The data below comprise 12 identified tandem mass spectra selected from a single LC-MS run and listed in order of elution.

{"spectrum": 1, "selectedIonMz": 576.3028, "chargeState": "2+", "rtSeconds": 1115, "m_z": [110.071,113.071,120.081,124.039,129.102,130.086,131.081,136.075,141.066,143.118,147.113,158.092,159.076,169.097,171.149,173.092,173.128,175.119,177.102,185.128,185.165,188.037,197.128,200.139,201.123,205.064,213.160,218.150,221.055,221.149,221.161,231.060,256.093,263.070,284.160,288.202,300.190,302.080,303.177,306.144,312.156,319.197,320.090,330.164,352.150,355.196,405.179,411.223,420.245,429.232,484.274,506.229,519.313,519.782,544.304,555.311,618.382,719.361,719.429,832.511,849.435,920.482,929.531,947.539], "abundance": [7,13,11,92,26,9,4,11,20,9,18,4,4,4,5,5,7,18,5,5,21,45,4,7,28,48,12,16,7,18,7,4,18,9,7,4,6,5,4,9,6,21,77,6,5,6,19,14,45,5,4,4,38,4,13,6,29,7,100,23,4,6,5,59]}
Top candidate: GM[Oxidation]DITVVTTAK (confident)
Matched peaks:
719.429: y7
320.090: b3
947.539: y9
205.064: b2
420.245: y4
519.313: y5
618.382: y6
201.123: y2-17
129.102: y1-18
832.511: y8
319.197: y3
141.066: b2-64
256.093: b3-64
147.113: y1
218.150: y2
544.304: parent-64^2+
130.086: y1-17
263.070: int M[Oxidation]D
200.139: y2-18
312.156: int DIT-18
330.164: int DIT
300.190: int TVV
929.531: y9-18
173.092: int TA
429.232: int DITV
302.080: b3-18

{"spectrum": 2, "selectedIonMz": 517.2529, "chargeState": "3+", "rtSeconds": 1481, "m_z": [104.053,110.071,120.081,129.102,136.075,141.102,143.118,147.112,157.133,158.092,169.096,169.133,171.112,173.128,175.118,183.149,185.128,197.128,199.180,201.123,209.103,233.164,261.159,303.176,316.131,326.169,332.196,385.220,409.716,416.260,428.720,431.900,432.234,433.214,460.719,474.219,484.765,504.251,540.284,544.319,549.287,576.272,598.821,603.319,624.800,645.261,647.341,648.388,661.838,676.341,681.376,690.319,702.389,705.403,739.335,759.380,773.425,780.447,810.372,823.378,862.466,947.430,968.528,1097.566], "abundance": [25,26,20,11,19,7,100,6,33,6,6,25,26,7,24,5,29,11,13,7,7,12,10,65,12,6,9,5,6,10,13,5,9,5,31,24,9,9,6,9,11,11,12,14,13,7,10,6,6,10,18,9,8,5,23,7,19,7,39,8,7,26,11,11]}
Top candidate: GLMTTVHAYTGDQR (confident)
Matched peaks:
143.118: a2
303.176: y2
810.372: y7
110.071: H immonium
947.430: y8
171.112: b2
104.053: M immonium
175.118: y1
474.219: y8^2+
739.335: y6
136.075: Y immonium
603.319: b6
624.800: y11^2+
576.272: y5
504.251: b5
690.319: y12^2+
209.103: int HA
173.128: int TV-28
201.123: int TV
158.092: y1-17

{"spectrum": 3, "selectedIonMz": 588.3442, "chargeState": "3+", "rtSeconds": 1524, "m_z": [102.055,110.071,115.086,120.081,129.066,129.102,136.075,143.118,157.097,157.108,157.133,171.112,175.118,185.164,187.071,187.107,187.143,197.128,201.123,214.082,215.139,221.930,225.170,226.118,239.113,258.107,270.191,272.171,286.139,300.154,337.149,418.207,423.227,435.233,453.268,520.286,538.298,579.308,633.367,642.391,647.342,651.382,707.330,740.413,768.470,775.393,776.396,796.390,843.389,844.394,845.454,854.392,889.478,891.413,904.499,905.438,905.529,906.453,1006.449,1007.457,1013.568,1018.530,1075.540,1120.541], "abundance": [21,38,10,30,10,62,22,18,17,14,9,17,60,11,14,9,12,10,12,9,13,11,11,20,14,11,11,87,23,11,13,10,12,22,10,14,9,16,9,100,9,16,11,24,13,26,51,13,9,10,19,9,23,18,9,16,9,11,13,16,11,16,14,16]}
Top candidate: HTLSVLVENKPGVLTR (probable)
Matched peaks:
642.391: y6
175.118: y1
110.071: H immonium
102.055: E immonium
651.382: b6
520.286: b5-18
239.113: b2
157.108: y1-18
1013.568: y9
538.298: b5
633.367: b6-18

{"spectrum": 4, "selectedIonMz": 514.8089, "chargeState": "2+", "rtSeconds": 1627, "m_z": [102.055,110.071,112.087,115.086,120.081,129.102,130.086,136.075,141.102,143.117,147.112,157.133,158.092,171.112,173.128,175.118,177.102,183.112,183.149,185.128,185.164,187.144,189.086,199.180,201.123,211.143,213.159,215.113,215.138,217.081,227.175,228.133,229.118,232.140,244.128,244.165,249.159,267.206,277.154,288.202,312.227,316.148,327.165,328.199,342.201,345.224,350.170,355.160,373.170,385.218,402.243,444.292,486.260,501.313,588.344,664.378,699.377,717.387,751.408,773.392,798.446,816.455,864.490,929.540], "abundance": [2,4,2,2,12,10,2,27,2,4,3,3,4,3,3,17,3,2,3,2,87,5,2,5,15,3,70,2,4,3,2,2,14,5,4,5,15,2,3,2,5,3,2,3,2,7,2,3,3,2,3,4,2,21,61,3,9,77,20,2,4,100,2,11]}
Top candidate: VLVESGIVGR (probable)
Matched peaks:
816.455: y8
185.164: a2
717.387: y7
213.159: b2
588.344: y6
501.313: y5
175.118: y1
201.123: int VE-28
229.118: int VE
929.540: y9
699.377: y7-18
232.140: y2
312.227: b3
158.092: y1-17
143.117: int GI-28
798.446: y8-18
444.292: y4
316.148: int VES
373.170: int VESG
171.112: int GI
217.081: int ES
102.055: E immonium
112.087: R-17 immonium
342.201: int LVE
189.086: int ES-28
215.113: y2-17

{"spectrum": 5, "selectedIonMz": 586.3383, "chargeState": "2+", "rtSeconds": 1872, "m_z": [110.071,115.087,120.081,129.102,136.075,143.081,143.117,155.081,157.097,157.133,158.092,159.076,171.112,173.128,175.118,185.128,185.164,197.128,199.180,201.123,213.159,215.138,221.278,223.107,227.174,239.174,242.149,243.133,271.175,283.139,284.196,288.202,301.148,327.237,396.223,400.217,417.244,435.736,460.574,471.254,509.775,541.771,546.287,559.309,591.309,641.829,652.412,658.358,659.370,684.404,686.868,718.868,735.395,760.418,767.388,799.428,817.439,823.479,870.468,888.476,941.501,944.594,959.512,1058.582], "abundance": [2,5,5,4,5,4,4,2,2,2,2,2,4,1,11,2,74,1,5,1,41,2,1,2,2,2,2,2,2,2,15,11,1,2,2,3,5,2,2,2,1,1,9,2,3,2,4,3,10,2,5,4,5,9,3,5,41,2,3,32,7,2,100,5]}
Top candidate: LVAAGTIEELR (confident)
Matched peaks:
959.512: y9
185.164: a2
817.439: y7
213.159: b2
888.476: y8
284.196: b3
175.118: y1
288.202: y2
659.370: y5
760.418: y6
546.287: y4
941.501: y9-18
417.244: y3
1058.582: y10
115.087: int AA-28
799.428: y7-18
143.081: int AA
171.112: int VA
143.117: int VA-28
400.217: y3-17
870.468: y8-18
435.736: y8-18^2+
242.149: int VAA
158.092: y1-17
471.254: y9-18^2+
159.076: int GT
271.175: y2-17
243.133: int IE
215.138: int TI
301.148: int AAGT
197.128: int TI-18

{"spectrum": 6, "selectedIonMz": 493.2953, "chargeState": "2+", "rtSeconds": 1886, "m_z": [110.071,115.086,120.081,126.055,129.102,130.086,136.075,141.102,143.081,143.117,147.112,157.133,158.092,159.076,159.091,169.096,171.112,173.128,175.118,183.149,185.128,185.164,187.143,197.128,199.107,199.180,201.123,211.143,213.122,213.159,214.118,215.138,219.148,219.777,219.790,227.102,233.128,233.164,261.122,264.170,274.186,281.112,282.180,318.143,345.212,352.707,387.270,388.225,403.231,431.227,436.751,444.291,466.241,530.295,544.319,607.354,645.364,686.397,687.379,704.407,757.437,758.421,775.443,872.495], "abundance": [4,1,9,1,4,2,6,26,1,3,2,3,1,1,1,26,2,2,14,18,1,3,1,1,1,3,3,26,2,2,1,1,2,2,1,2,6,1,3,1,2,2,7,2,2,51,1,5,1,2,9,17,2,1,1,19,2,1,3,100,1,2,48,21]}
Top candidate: LPAPYGLVR (confident)
Matched peaks:
704.407: y6
352.707: y6^2+
775.443: y7
211.143: b2
141.102: int PA-28
169.096: int PA
872.495: y8
607.354: y5
183.149: a2
444.291: y4
175.118: y1
436.751: y8^2+
282.180: b3
136.075: Y immonium
233.128: int PY-28
388.225: y7^2+
143.117: int GL-28
261.122: int PY
687.379: y6-17
185.164: int LV-28
431.227: int PYGL
171.112: int GL
758.421: y7-17
213.159: int LV
318.143: int PYG
274.186: y2
158.092: y1-17
530.295: int PYGLV
387.270: y3
264.170: b3-18

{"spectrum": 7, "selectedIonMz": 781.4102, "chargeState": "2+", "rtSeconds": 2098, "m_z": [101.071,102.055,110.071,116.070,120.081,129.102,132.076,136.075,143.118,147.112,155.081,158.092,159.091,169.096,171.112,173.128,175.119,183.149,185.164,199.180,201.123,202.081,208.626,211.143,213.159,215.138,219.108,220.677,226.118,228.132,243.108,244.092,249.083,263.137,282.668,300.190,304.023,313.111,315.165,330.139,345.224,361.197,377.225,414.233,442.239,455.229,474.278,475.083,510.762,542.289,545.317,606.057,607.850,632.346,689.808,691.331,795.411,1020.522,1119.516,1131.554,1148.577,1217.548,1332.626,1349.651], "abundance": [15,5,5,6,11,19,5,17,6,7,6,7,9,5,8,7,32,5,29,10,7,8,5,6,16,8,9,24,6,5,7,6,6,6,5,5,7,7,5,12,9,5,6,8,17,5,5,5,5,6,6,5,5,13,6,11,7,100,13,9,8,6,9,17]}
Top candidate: LVSNQPQYSALWR (confident)
Matched peaks:
1020.522: y8
175.119: y1
185.164: a2
136.075: Y immonium
1349.651: y11
213.159: b2
101.071: Q immonium
632.346: y5
330.139: int SNQ
1332.626: y11-17
159.091: W immonium
1131.554: y9-17
1148.577: y9
414.233: b4
202.081: int SN
795.411: y6
158.092: y1-17
243.108: int NQ
226.118: int QP
542.289: b5
545.317: y4
510.762: y8^2+
474.278: y3
361.197: y2
300.190: b3

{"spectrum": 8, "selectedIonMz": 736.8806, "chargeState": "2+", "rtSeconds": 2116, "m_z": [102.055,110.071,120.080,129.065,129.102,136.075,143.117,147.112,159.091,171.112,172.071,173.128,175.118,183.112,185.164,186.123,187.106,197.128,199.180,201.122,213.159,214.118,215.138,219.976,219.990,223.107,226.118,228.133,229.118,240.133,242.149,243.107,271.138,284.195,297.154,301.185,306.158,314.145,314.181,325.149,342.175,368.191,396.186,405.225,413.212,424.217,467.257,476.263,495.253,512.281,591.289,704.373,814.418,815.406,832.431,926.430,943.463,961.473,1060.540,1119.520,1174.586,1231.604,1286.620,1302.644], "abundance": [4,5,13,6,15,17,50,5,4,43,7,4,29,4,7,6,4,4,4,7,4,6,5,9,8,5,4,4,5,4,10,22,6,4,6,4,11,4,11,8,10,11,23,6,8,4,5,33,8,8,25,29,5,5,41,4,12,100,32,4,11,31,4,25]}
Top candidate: AVAGNVEQLDAVMR (confident)
Matched peaks:
961.473: y8
143.117: a2
171.112: b2
832.431: y7
476.263: y4
1060.540: y9
1231.604: y11
704.373: y6
175.118: y1
1302.644: y12
591.289: y5
396.186: b5-17
243.107: int AGN
943.463: y8-18
1174.586: y10
306.158: y2
342.175: int VAGN
242.149: b3
512.281: b6
413.212: b5
495.253: b6-17
201.122: int VE-28
172.071: int GN
186.123: int NV-28
405.225: y3
129.065: int AG
214.118: int NV
271.138: int GNV
814.418: y7-18
815.406: y7-17
229.118: int VE
102.055: E immonium
228.133: int VAG

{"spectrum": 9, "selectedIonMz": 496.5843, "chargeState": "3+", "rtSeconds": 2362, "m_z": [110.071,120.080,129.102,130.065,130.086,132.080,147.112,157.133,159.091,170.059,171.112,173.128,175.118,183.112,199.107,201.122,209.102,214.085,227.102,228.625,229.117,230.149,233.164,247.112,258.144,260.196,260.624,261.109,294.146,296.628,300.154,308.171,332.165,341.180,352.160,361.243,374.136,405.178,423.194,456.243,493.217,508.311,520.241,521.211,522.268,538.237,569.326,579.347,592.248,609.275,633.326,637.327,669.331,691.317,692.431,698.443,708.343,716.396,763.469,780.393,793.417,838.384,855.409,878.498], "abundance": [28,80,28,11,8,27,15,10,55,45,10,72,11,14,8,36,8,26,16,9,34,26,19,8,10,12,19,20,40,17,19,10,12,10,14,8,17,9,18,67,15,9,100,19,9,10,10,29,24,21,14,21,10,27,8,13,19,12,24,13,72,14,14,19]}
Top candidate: WDVHAVFLPEM[Oxidation]K (confident)
Matched peaks:
520.241: y4
120.080: F immonium
456.243: y4-64
159.091: W immonium
294.146: y2
110.071: H immonium
129.102: y1-18
230.149: y2-64
609.275: b5
708.343: b6
260.624: y4^2+
423.194: int DVHA
374.136: int PEM[Oxidation]
147.112: y1
352.160: int DVH
633.326: y5
855.409: b7
780.393: y6
716.396: y6-64
308.171: int VHA
569.326: y5-64
538.237: b4
228.625: y4-64^2+
405.178: y3-18
130.086: y1-17

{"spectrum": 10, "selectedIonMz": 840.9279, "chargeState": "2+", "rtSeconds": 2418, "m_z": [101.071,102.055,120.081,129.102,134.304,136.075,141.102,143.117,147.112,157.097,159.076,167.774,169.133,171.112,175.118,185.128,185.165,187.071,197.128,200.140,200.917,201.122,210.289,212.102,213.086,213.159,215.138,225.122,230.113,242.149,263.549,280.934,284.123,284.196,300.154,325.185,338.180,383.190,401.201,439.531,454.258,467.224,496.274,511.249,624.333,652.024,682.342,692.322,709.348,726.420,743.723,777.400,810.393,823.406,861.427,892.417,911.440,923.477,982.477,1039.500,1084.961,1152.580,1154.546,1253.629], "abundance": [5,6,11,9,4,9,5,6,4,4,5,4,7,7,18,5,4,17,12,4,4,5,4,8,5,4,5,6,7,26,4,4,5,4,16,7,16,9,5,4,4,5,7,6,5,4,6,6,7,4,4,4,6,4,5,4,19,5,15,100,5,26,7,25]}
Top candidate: GELQTIGATTLEEYR (confident)
Matched peaks:
1039.500: y9
242.149: int LQ
1152.580: y10
1253.629: y11
911.440: y7
175.118: y1
187.071: b2
300.154: b3
338.180: y2
982.477: y8
197.128: int TI-18
136.075: Y immonium
212.102: int QT-18
171.112: int IG
230.113: int QT
709.348: y5
102.055: E immonium
511.249: b5-18
682.342: b7-17
143.117: int IG-28
810.393: y6
692.322: y5-17
215.138: int TI
624.333: b6-18
467.224: y3
159.076: a2
101.071: Q immonium

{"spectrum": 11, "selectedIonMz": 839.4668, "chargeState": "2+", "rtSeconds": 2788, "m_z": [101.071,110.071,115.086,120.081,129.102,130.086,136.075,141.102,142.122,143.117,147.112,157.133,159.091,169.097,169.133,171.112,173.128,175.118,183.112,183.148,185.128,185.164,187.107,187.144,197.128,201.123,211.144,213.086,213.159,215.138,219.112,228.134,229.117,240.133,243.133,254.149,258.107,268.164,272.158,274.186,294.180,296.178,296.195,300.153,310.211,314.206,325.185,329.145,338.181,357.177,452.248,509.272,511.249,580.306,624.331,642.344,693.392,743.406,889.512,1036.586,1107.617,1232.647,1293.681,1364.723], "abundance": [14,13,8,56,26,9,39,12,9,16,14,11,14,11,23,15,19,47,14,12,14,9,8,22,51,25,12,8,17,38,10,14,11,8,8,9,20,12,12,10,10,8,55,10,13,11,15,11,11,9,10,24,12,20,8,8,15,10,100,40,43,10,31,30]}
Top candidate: LTVAGEAFPVLAGSAFK (confident)
Matched peaks:
889.512: y9
120.081: F immonium
296.195: b3-18
197.128: b2-18
1107.617: y11
1036.586: y10
215.138: b2
1293.681: y13
1364.723: y14
129.102: y1-18
201.123: int TV
509.272: y5
187.144: a2
580.306: y6
258.107: int AGE
173.128: int TV-28
213.159: int VL
143.117: int VA-28
693.392: y7
171.112: int VA
183.112: int TV-18
228.134: int VAG
147.112: y1
185.128: int LA
310.211: int PVL
272.158: int TVA
329.145: int AGEA
314.206: b3
157.133: int LA-28
294.180: y2
219.112: int AF
452.248: y4
130.086: y1-17
357.177: int VAGE
254.149: int TVA-18
185.164: int VL-28
642.344: b7
624.331: b7-18

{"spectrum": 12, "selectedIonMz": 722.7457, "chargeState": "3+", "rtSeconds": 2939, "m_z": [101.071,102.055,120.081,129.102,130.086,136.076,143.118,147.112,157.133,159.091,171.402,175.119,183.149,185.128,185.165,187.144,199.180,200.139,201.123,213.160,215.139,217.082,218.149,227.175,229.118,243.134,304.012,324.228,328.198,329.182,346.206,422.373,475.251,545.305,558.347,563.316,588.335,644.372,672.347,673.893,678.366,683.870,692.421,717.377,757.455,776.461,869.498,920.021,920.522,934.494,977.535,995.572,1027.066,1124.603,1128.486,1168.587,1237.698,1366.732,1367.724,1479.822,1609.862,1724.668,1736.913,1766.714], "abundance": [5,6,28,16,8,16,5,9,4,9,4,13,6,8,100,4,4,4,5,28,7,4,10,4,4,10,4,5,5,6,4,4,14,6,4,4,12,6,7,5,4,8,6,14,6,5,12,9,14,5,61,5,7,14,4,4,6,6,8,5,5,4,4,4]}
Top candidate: LVDTWLRPLLEIEIEQAK (confident)
Matched peaks:
185.165: a2
977.535: y16^2+
213.160: b2
129.102: y1-18
920.522: y15^2+ M+1
475.251: y4
717.377: y6
588.335: y5
869.498: y14^2+
218.149: y2
243.134: int LE
920.021: y15^2+
159.091: W immonium
147.112: y1
130.086: y1-17
215.139: int LE-28
1027.066: y17^2+
102.055: E immonium
329.182: y3-17
101.071: Q immonium
201.123: y2-17
324.228: int PLL
776.461: y13^2+
328.198: y3-18
217.082: int DT
199.180: int LL-28
227.175: int LL
200.139: y2-18
346.206: y3

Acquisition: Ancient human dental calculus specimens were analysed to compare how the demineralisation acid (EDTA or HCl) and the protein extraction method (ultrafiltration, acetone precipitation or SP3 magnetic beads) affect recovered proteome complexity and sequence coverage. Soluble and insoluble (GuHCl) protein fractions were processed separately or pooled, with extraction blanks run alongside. The sample: organism: Homo sapiens; material: ancient dental calculus; protein fraction: insoluble (GuHCl). Protein digestion was performed with trypsin.